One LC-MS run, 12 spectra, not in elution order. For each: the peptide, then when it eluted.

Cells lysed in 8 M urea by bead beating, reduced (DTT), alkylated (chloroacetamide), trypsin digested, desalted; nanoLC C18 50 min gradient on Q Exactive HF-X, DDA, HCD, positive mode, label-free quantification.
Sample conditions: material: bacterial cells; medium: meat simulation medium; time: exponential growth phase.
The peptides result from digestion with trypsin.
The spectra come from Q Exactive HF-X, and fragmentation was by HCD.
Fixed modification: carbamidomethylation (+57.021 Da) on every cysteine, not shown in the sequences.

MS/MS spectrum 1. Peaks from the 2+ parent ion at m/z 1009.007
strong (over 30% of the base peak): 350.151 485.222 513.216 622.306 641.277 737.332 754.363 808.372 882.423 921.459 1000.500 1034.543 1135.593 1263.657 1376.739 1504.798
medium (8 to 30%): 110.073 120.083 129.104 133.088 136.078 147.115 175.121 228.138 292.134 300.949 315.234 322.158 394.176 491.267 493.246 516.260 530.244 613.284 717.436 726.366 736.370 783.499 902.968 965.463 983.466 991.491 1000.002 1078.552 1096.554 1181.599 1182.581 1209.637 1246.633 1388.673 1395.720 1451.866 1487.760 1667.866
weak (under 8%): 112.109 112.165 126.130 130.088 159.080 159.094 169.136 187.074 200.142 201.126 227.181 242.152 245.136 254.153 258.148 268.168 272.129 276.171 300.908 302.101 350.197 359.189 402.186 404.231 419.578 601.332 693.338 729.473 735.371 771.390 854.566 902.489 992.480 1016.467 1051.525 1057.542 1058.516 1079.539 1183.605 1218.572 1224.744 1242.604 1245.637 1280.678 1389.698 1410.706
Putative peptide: (-17.03)-QTHYQLQTLLADMSQTR (confidence 99%)
Labelled peaks:
| m/z | ion |
|---|---|
| 110.07 | Imm-H |
| 136.08 | Imm-Y |
| 159.08 | internal AD-CO |
| 175.12 | y1 |
| 187.07 | internal AD |
| 242.15 | internal QL |
| 276.17 | y2 |
| 292.13 | internal YQ |
| 322.16 | a3 |
| 350.15 | b3 |
| 402.19 | internal THY |
| 404.23 | y3 |
| 485.22 | a4 |
| 491.27 | y4 |
| 513.22 | b4 |
| 530.24 | internal THYQ |
| 613.28 | a5 |
| 622.31 | y5 |
| 641.28 | b5 |
| 726.37 | a6 |
| 737.33 | y6 |
| 754.36 | b6 |
| 808.37 | y7 |
| 882.42 | b7 |
| 902.97 | y15^2+ |
| 921.46 | y8 |
| 965.46 | b8-H2O |
| 983.47 | b8 |
| 1000.00 | precursor-H2O^2+ |
| 1000.50 | precursor-NH3^2+ |
| 1034.54 | y9 |
| 1078.55 | b9-H2O |
| 1079.54 | b9-NH3 |
| 1096.55 | b9 |
| 1135.59 | y10 |
| 1209.64 | b10 |
| 1245.64 | y11-H2O |
| 1246.63 | y11-NH3 |
| 1263.66 | y11 |
| 1280.68 | b11 |
| 1376.74 | y12 |
| 1395.72 | b12 |
| 1487.76 | y13-NH3 |
| 1504.80 | y13 |
| 1667.87 | y14 |
Retention time: 60.0 min

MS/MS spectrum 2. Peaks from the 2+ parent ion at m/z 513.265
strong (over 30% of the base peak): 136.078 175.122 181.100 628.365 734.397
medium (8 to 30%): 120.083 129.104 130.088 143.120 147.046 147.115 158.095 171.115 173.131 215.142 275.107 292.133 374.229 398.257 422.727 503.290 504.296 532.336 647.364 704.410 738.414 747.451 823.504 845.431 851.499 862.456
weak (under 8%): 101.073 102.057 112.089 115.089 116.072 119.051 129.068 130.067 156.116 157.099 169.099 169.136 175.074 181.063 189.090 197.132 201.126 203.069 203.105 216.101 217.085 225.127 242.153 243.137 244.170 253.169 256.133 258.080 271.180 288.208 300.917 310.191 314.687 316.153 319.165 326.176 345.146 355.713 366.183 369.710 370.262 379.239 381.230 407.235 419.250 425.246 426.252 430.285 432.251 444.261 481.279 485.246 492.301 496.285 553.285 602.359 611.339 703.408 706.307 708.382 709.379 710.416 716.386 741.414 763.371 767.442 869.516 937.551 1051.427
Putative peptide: YQSDLMIR (confidence 99%)
Labelled peaks:
| m/z | ion |
|---|---|
| 101.07 | Imm-Q |
| 112.09 | Imm-R-NH3 |
| 136.08 | Imm-Y |
| 158.10 | y1-NH3 |
| 175.12 | y1 |
| 271.18 | y2-NH3 |
| 275.11 | b2-NH3 |
| 288.21 | y2 |
| 292.13 | b2 |
| 316.15 | internal SDL |
| 419.25 | y3 |
| 422.73 | y7-H2O^2+ |
| 532.34 | y4 |
| 647.36 | y5 |
| 716.39 | y6-H2O |
| 734.40 | y6 |
| 845.43 | y7-NH3 |
| 862.46 | y7 |
Retention time: 41.1 min

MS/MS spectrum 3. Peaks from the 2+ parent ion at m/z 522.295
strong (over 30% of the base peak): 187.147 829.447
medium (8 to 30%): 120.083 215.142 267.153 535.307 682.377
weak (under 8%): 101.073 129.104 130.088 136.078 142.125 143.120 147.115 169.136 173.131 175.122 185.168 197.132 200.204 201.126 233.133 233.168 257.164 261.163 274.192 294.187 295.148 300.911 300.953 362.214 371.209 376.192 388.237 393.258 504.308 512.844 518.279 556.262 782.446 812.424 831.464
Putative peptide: TIFFFNVR (confidence 99%)
Labelled peaks:
| m/z | ion |
|---|---|
| 120.08 | Imm-F |
| 175.12 | y1 |
| 187.15 | a2 |
| 197.13 | b2-H2O |
| 215.14 | b2 |
| 233.17 | internal IF-CO |
| 257.16 | y2-NH3 |
| 261.16 | internal IF |
| 267.15 | internal FF-CO |
| 274.19 | y2 |
| 295.15 | internal FF |
| 362.21 | b3 |
| 371.21 | y3-NH3 |
| 388.24 | y3 |
| 518.28 | y4-NH3 |
| 535.31 | y4 |
| 556.26 | internal FFFN |
| 682.38 | y5 |
| 812.42 | y6-NH3 |
| 829.45 | y6 |
Retention time: 58.7 min

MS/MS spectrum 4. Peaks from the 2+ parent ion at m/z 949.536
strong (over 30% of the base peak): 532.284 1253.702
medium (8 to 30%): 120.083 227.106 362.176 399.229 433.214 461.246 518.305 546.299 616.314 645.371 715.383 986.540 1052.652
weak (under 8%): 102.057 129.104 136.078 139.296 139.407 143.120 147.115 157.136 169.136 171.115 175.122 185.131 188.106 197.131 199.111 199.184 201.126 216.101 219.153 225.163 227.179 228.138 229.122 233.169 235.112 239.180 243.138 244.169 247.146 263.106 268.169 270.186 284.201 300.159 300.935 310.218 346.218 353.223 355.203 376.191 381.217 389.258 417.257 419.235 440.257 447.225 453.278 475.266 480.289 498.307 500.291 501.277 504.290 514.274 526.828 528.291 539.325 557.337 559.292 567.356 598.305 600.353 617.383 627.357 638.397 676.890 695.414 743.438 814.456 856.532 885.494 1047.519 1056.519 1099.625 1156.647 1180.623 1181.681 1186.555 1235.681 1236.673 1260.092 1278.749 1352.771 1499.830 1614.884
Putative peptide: VAIDFVPGITAVVGPNGSGK (confidence 99%)
Labelled peaks:
| m/z | ion |
|---|---|
| 120.08 | Imm-F |
| 129.10 | y1-H2O |
| 143.12 | a2 |
| 147.12 | y1 |
| 157.14 | internal AI-CO |
| 169.14 | internal VP-CO |
| 171.12 | b2 |
| 185.13 | internal AI |
| 197.13 | internal VP |
| 201.13 | internal ID-CO |
| 219.15 | internal FV-CO |
| 229.12 | internal ID |
| 235.11 | internal DF-CO |
| 247.15 | internal FV |
| 263.11 | internal DF |
| 268.17 | internal PGI |
| 270.19 | internal AVV |
| 284.20 | b3 |
| 300.16 | internal AID |
| 353.22 | internal VVGP |
| 362.18 | internal DFV |
| 376.19 | internal IDF |
| 381.22 | b4-H2O |
| 399.23 | b4 |
| 440.26 | internal PGITA |
| 518.31 | a5 |
| 528.29 | b5-H2O |
| 539.33 | internal PGITAV |
| 546.30 | b5 |
| 559.29 | y6 |
| 598.31 | y7-H2O |
| 616.31 | y7 |
| 627.36 | y14^2+ |
| 645.37 | b6 |
| 676.89 | y15^2+ |
| 715.38 | y8 |
| 814.46 | y9 |
| 885.49 | y10 |
| 986.54 | y11 |
| 1099.63 | y12 |
| 1156.65 | y13 |
| 1235.68 | y14-H2O |
| 1236.67 | y14-NH3 |
| 1253.70 | y14 |
| 1352.77 | y15 |
| 1499.83 | y16 |
| 1614.88 | y17 |
Retention time: 59.3 min

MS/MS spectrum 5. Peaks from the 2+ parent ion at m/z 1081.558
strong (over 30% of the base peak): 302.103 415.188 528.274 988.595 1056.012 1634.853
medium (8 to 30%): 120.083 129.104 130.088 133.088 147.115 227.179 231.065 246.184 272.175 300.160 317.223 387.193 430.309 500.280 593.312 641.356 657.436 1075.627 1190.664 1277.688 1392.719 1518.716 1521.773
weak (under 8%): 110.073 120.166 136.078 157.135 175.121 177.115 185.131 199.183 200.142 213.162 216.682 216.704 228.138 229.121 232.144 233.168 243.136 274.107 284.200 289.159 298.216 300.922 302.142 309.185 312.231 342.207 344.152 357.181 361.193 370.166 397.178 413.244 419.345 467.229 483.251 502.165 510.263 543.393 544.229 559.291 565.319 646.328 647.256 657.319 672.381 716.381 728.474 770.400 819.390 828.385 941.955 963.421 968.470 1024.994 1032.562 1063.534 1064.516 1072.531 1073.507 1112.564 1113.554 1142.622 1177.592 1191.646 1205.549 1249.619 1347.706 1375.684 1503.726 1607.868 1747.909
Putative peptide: DDALILEDSDSPYANIIAVK (confidence 90%)
Labelled peaks:
| m/z | ion |
|---|---|
| 129.10 | y1-H2O |
| 130.09 | y1-NH3 |
| 136.08 | Imm-Y |
| 147.12 | y1 |
| 157.14 | internal AL-CO |
| 185.13 | internal AL |
| 199.18 | internal LI-CO |
| 200.14 | internal NI-CO |
| 227.18 | internal LI |
| 228.14 | internal NI |
| 231.07 | b2 |
| 243.14 | internal LE |
| 246.18 | y2 |
| 274.11 | a3 |
| 284.20 | internal IAV |
| 298.22 | internal ALI |
| 300.16 | internal DAL |
| 302.10 | b3 |
| 317.22 | y3 |
| 387.19 | a4 |
| 397.18 | b4-H2O |
| 413.24 | internal DALI |
| 415.19 | b4 |
| 430.31 | y4 |
| 500.28 | a5 |
| 510.26 | b5-H2O |
| 528.27 | b5 |
| 543.39 | y5 |
| 559.29 | internal PYANI |
| 641.36 | b6 |
| 657.44 | y6 |
| 672.38 | internal PYANII |
| 728.47 | y7 |
| 770.40 | b7 |
| 988.60 | y9 |
| 1075.63 | y10 |
| 1190.66 | y11 |
| 1277.69 | y12 |
| 1375.68 | y13-NH3 |
| 1392.72 | y13 |
| 1521.77 | y14 |
| 1634.85 | y15 |
Retention time: 59.2 min

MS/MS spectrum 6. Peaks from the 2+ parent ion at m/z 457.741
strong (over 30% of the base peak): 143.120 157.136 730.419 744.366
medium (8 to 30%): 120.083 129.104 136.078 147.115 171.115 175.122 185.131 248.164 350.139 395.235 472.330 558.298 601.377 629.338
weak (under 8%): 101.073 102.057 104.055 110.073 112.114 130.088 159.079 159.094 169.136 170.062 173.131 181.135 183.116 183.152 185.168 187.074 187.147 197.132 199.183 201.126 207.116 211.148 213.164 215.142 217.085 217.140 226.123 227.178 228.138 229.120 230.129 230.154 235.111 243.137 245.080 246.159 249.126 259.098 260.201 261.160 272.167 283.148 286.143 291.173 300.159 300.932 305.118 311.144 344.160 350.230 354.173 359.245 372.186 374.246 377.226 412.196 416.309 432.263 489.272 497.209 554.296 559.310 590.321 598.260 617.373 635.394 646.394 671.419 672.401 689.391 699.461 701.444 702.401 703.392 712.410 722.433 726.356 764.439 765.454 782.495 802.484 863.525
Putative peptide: GLDAYFTK (confidence 99%)
Labelled peaks:
| m/z | ion |
|---|---|
| 120.08 | Imm-F |
| 129.10 | y1-H2O |
| 130.09 | y1-NH3 |
| 136.08 | Imm-Y |
| 143.12 | a2 |
| 147.12 | y1 |
| 159.08 | internal DA-CO |
| 171.12 | b2 |
| 187.07 | internal DA |
| 201.13 | internal LD-CO |
| 207.12 | internal AY-CO |
| 229.12 | internal LD |
| 230.15 | y2-H2O |
| 235.11 | internal AY |
| 248.16 | y2 |
| 249.13 | internal FT |
| 283.15 | internal YF-CO |
| 286.14 | b3 |
| 300.16 | internal LDA |
| 311.14 | internal YF |
| 350.14 | internal DAY |
| 377.23 | y3-H2O |
| 395.24 | y3 |
| 497.21 | internal DAYF |
| 558.30 | y4 |
| 629.34 | y5 |
| 726.36 | y6-H2O |
| 744.37 | y6 |
Retention time: 44.9 min

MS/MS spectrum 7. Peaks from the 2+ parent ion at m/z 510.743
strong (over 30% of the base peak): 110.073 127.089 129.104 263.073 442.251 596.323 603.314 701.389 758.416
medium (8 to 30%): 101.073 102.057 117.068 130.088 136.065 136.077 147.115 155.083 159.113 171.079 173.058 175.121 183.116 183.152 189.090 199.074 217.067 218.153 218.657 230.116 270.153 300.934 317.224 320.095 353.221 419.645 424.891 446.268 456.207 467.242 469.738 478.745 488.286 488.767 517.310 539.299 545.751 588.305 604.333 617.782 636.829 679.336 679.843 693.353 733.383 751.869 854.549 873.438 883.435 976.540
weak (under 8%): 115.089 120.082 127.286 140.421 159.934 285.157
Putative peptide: M(+15.99)DGPSAEVAK (confidence 99%)
Labelled peaks:
| m/z | ion |
|---|---|
| 102.06 | Imm-E |
| 129.10 | y1-H2O |
| 130.09 | y1-NH3 |
| 147.12 | y1 |
| 199.07 | b2-CH4SO |
| 218.15 | y2 |
| 263.07 | b2 |
| 317.22 | y3 |
| 320.10 | b3 |
| 446.27 | y4 |
| 478.75 | precursor-CH4SO^2+ |
| 517.31 | y5 |
| 604.33 | y6 |
| 701.39 | y7 |
| 758.42 | y8 |
| 873.44 | y9 |
Retention time: 25.3 min

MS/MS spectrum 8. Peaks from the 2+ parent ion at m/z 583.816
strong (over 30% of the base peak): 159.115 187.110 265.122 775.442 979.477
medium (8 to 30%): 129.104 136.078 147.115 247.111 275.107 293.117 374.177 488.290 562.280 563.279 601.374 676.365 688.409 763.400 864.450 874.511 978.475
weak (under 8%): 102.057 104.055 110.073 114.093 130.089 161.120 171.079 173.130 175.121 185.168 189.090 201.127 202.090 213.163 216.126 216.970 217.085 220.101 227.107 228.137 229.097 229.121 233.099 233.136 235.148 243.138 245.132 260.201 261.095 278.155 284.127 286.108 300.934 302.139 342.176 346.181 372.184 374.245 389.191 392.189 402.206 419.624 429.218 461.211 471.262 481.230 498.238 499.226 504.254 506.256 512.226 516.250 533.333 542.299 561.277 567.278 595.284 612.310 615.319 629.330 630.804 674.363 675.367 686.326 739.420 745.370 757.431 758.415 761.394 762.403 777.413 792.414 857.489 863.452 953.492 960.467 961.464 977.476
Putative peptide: EYVSSINNIK (confidence 99%)
Labelled peaks:
| m/z | ion |
|---|---|
| 102.06 | a1 |
| 129.10 | y1-H2O |
| 130.09 | y1-NH3 |
| 136.08 | Imm-Y |
| 147.12 | y1 |
| 260.20 | y2 |
| 265.12 | a2 |
| 275.11 | b2-H2O |
| 293.12 | b2 |
| 374.18 | b3-H2O |
| 374.25 | y3 |
| 392.19 | b3 |
| 402.21 | internal SSIN |
| 429.22 | internal SINN |
| 461.21 | b4-H2O |
| 471.26 | y4-NH3 |
| 488.29 | y4 |
| 601.37 | y5 |
| 688.41 | y6 |
| 757.43 | y7-H2O |
| 758.42 | y7-NH3 |
| 775.44 | y7 |
| 857.49 | y8-NH3 |
| 874.51 | y8 |
Further peaks fit a co-eluting peptide: SVDTSLGPEMK (2+), giving b2 187.11, y2 278.16, b3 302.14, y4 504.25, y5 561.28, y6 674.36, y7 761.39, y9 977.48
Retention time: 38.0 min

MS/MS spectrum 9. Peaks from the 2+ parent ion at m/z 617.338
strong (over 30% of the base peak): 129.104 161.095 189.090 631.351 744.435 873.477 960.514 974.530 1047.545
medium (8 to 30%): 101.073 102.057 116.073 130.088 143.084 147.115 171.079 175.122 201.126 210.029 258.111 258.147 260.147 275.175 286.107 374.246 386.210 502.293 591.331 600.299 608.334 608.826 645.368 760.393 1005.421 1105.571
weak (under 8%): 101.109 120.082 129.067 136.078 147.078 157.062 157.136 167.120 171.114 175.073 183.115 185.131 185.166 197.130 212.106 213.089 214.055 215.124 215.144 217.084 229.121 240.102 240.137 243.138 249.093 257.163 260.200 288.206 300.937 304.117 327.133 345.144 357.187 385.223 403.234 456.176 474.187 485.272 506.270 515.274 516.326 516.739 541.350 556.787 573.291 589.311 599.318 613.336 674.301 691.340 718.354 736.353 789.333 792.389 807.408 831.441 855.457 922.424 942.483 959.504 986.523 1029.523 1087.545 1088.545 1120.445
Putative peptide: KMTLDELQQK (confidence 99%)
Labelled peaks:
| m/z | ion |
|---|---|
| 101.07 | Imm-Q |
| 101.11 | a1 |
| 102.06 | Imm-E |
| 129.10 | y1-H2O |
| 130.09 | y1-NH3 |
| 147.12 | y1 |
| 257.16 | y2-H2O |
| 258.15 | y2-NH3 |
| 260.15 | b2 |
| 275.18 | y2 |
| 385.22 | y3-H2O |
| 386.21 | y3-NH3 |
| 403.23 | y3 |
| 516.33 | y4 |
| 589.31 | b5 |
| 608.33 | precursor-H2O^2+ |
| 608.83 | precursor-NH3^2+ |
| 645.37 | y5 |
| 718.35 | b6 |
| 760.39 | y6 |
| 831.44 | b7 |
| 873.48 | y7 |
| 942.48 | b8-NH3 |
| 959.50 | b8 |
| 974.53 | y8 |
| 1088.55 | y9-NH3 |
| 1105.57 | y9 |
Retention time: 35.9 min

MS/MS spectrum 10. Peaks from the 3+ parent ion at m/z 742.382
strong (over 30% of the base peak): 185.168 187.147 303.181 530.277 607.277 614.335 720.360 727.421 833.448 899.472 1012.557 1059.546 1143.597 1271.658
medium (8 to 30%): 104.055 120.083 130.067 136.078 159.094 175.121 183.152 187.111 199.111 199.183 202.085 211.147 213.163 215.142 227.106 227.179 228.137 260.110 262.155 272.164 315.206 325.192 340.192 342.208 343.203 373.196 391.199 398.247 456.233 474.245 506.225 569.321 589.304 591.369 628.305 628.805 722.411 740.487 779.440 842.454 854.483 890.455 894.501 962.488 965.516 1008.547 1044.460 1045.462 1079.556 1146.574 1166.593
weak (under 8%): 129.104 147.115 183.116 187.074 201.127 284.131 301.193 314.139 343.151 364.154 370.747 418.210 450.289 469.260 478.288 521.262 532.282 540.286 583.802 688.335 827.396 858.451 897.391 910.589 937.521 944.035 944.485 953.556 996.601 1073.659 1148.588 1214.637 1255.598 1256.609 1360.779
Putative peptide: LINHLMGWNSPELLTDESR (confidence 99%)
Labelled peaks:
| m/z | ion |
|---|---|
| 104.06 | Imm-M |
| 159.09 | Imm-W |
| 175.12 | y1 |
| 199.18 | a2 |
| 227.18 | b2 |
| 262.16 | y2 |
| 314.14 | internal SPE |
| 340.19 | internal PEL |
| 391.20 | y3 |
| 450.29 | a4 |
| 478.29 | b4 |
| 506.23 | y4 |
| 530.28 | y9^2+ |
| 540.29 | b9^2+ |
| 583.80 | b10^2+ |
| 591.37 | b5 |
| 607.28 | y5 |
| 688.34 | b12-NH3^2+ |
| 720.36 | y6 |
| 722.41 | b6 |
| 779.44 | b7 |
| 833.45 | y7 |
| 937.52 | a8 |
| 944.49 | y8-H2O |
| 962.49 | y8 |
| 965.52 | b8 |
| 1059.55 | y9 |
| 1079.56 | b9 |
| 1146.57 | y10 |
| 1148.59 | b10-H2O |
| 1166.59 | b10 |
Retention time: 54.3 min

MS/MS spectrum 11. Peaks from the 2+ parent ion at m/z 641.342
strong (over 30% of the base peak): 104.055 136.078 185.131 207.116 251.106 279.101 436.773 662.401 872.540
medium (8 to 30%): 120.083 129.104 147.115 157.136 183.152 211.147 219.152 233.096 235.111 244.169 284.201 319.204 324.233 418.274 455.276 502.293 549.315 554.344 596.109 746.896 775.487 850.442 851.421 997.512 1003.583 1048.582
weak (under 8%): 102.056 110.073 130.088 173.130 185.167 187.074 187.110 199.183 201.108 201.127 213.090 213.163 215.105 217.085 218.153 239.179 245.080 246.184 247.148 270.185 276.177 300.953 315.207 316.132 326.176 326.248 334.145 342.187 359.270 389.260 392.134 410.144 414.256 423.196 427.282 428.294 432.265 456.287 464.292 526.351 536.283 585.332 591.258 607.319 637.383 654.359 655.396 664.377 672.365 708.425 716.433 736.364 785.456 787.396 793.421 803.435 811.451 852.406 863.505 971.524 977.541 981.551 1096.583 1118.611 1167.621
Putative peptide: YDMPIIMVTAK (confidence 99%)
Labelled peaks:
| m/z | ion |
|---|---|
| 104.06 | Imm-M |
| 129.10 | y1-H2O |
| 130.09 | y1-NH3 |
| 136.08 | Imm-Y |
| 147.12 | y1 |
| 183.15 | internal PI-CO |
| 201.13 | y2-NH3 |
| 211.15 | internal PI |
| 218.15 | y2 |
| 251.11 | a2 |
| 279.10 | b2 |
| 319.20 | y3 |
| 324.23 | internal PII |
| 342.19 | internal MPI |
| 392.13 | b3-H2O |
| 410.14 | b3 |
| 418.27 | y4 |
| 436.77 | y8^2+ |
| 455.28 | internal MPII |
| 502.29 | y9^2+ |
| 549.32 | y5 |
| 554.34 | internal PIIMV |
| 655.40 | internal PIIMVT |
| 662.40 | y6 |
| 775.49 | y7 |
| 872.54 | y8 |
| 1003.58 | y9 |
| 1118.61 | y10 |
Further peaks fit a co-eluting peptide: DKLVESIADVDEAIM(+15.99)EK (3+), giving y3 423.20, b4 456.29, y4 536.28, b5 585.33, y5 607.32, b6 672.37, y6 736.36, b7 785.46, b9 971.52
Retention time: 55.8 min

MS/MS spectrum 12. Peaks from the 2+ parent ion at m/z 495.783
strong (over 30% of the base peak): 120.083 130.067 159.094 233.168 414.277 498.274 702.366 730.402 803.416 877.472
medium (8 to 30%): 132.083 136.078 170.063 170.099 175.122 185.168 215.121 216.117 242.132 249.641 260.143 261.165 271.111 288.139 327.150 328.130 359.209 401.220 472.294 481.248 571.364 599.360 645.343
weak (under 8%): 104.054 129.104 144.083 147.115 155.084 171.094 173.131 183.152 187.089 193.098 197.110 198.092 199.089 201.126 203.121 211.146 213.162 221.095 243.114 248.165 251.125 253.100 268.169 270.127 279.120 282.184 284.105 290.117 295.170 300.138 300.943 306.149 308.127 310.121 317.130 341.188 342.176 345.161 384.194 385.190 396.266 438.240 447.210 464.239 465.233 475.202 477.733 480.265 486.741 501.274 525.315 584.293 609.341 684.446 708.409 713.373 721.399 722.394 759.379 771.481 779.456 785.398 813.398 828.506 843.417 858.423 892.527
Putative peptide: IFMGQPGLK (confidence 99%)
Labelled peaks:
| m/z | ion |
|---|---|
| 104.05 | Imm-M |
| 120.08 | Imm-F |
| 129.10 | y1-H2O |
| 147.12 | y1 |
| 233.17 | a2 |
| 261.17 | b2 |
| 268.17 | internal PGL |
| 317.13 | internal MGQ |
| 396.27 | y4-H2O |
| 414.28 | y4 |
| 525.32 | y5-NH3 |
| 599.36 | y6 |
| 713.37 | y7-NH3 |
| 730.40 | y7 |
| 877.47 | y8 |
Further peaks fit a co-eluting peptide: YGSIVLPSR (2+), giving y1 175.12, b2 221.10, b3 308.13, y3 359.21, y4 472.29, y5 571.36, y6 684.45, y7 771.48, y8 828.51
Retention time: 42.7 min